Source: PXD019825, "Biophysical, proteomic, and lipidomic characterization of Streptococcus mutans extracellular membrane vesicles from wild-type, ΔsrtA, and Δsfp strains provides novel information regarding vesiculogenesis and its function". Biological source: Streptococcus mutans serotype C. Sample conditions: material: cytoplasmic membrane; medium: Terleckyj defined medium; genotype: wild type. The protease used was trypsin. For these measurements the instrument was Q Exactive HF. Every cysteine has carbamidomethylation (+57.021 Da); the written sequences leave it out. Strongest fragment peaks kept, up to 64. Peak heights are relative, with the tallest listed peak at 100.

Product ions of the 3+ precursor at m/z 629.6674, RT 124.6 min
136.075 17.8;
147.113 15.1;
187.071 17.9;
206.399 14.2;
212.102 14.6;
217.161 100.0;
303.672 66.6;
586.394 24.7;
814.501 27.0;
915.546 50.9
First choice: ADFPNADQLTDLLQVVK
Match probability: 90%
Alternative assignments: none in contention
PTMs: none
Chemical formula: C84H135N21O28
Monoisotopic mass: 1885.9785 Da
Precursor mass error: +1.0 ppm
Cleavages seen: 5 of 16
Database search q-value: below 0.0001
Source protein: Malolactic enzyme (IGS65_008360, A0AAX1K1Q5)
Position in protein: 348-364
Identified fragments:
y1+ 147.113
b2+ 187.071
y5+ 586.394
y7+ 814.501
y8+ 915.546